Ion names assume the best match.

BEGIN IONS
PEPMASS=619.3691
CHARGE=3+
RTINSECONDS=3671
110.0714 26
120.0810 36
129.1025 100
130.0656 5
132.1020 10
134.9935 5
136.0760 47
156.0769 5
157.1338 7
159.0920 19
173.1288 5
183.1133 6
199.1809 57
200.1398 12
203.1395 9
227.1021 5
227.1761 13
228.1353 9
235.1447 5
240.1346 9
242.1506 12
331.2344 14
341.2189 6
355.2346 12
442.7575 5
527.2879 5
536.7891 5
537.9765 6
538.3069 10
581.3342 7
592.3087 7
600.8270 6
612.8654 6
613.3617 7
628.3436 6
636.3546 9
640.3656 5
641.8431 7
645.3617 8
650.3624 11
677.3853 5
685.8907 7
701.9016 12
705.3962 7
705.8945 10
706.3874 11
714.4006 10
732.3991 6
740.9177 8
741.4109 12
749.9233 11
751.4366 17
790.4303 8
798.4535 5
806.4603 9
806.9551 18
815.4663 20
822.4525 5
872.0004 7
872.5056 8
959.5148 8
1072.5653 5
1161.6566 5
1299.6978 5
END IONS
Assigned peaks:
imm(H): 110.0714
imm(F): 120.0810
y1: 132.1020
imm(Y): 136.0760
a2: 199.1809
internal KA: 200.1398
y2: 203.1395
b2: 227.1761
internal QV: 228.1353
internal LQ: 242.1506
y3: 331.2344
internal LQV: 341.2189
b3: 355.2346
internal YFVK: 538.3069
y9(2+): 581.3342
precursor-H2O(3+): 613.3617
b10(2+): 640.3656
y10(2+): 645.3617
y11(2+): 701.9016
b11-NH3(2+): 705.3962
b11-NH3(2+) M+1: 705.8945
y12(2+): 751.4366
y13-NH3(2+): 806.9551
y13(2+): 815.4663
y14(2+): 872.0004
y14(2+) M+1: 872.5056
y9: 1161.6566
Rank 1: LLQVLQHQRYFVKAL [secure, 99%]
Modifications: none; Formula: C88H142N24O20; Calculated monoisotopic mass: 1855.0832 Da; Precursor mass error: +1.2 ppm; Share of listed intensity explained: 53%; Bonds covered: 10 of 14; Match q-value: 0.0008; Taxon: Homo sapiens

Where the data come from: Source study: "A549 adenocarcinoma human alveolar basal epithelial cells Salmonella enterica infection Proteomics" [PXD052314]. The study's record names Escherichia coli and Homo sapiens. Recorded for this sample: strain: A549; material: cells. Note that the peptides were measured with no protease digestion. Fragmentation by HCD; spectra measured on Orbitrap Exploris 480.